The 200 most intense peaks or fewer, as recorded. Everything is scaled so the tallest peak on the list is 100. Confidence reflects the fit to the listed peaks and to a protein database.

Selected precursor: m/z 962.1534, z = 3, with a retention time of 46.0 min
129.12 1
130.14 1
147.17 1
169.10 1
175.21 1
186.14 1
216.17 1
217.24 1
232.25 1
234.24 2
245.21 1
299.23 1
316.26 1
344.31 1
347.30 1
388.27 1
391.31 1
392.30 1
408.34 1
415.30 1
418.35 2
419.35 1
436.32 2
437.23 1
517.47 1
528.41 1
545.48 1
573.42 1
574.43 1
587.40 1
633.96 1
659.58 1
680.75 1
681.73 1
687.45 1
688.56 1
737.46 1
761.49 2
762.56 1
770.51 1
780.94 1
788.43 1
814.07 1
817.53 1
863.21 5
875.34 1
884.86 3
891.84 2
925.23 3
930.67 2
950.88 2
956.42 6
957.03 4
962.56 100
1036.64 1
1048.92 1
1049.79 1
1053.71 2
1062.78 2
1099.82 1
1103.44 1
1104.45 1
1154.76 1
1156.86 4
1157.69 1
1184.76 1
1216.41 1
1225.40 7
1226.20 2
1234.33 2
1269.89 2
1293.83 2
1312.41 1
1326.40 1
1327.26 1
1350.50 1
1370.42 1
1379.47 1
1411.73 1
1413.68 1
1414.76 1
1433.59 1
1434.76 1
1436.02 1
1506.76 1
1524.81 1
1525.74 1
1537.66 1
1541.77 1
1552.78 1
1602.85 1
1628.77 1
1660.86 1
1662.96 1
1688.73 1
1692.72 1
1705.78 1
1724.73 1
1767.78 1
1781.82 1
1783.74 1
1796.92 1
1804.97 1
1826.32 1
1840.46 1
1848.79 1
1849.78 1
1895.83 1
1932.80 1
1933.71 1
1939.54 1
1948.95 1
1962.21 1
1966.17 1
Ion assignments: 147.17 (y1 +K); 234.24 (y2 +S); 347.30 (y3 +L); 418.35 (y4 +A); 517.47 (y5 +V); 761.49 (y7 +PF); 1036.64 (y9 +KF); 891.84 (y15++); 1048.92 (y18++ +GEE); 1099.82 (y19++ +T); 1156.86 (y20++ +N); 1225.40 (y21++ +H); 1293.83 (y22++ +H); 863.21 (y22+++); 1350.50 (y23++ +L); 186.14 (b2 +GQ); 299.23 (b3 +L); 436.32 (b4 +H); 573.42 (b5 +H); 687.45 (b6 +N); 344.31 (b6++); 788.43 (b7 +T); 1103.44 (b10 +GEE); 737.46 (b13++ +TRL); 1602.85 (b14 +E); 925.23 (b16++ +MD); 1062.78 (b18++ +KF); 1184.76 (b20++ +PF); 1234.33 (b21++ +V); 1269.89 (b22++ +A); 1326.40 (b23++ +L); 884.86 (b23+++); 129.12 (y1-H2O); 216.17 (y2-H2O); 217.24 (y2-NH3); 1216.41 (y21-H2O++); 169.10 (b2-NH3); 770.51 (b7-H2O); 1053.71 (b18-H2O++); 408.34 (a4); 545.48 (a5); 419.35 (y4 iso1); 437.23 (b4 iso1); 574.43 (b5 iso1); 688.56 (b6 iso1); 762.56 (y7 iso1); 1104.45 (b10 iso1)
Match: GQLHHNTGEETRLEMDKFPFVALSK [99%]
Modified residues: none
Molecular formula: C127H198N36O39S
Theoretical neutral mass: 2883.4338 Da
Error: +1.6 ppm
Explained intensity: 31%
Measured neutral mass: 2883.438 Da
Order not shown by the fragments: G1-Q2, G8-E10, T11-L13, M15-D16, K17-F18, P19-F20

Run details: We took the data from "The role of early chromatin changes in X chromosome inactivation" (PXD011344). The biological source of the sample is Mus musculus. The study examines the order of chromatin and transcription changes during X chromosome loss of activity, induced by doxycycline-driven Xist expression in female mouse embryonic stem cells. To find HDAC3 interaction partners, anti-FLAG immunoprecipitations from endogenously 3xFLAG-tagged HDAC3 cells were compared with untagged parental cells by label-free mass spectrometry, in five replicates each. Conditions of this sample: strain: TX1072 female embryonic stem cell line or derived clone; material: embryonic stem cell nuclear extract; extract: anti-FLAG immunoprecipitation, on-bead digest. enzyme=trypsin. Spectra were acquired by HCD fragmentation; the instrument was Orbitrap Fusion. MS2 resolution: low (0.5 m/z tolerance).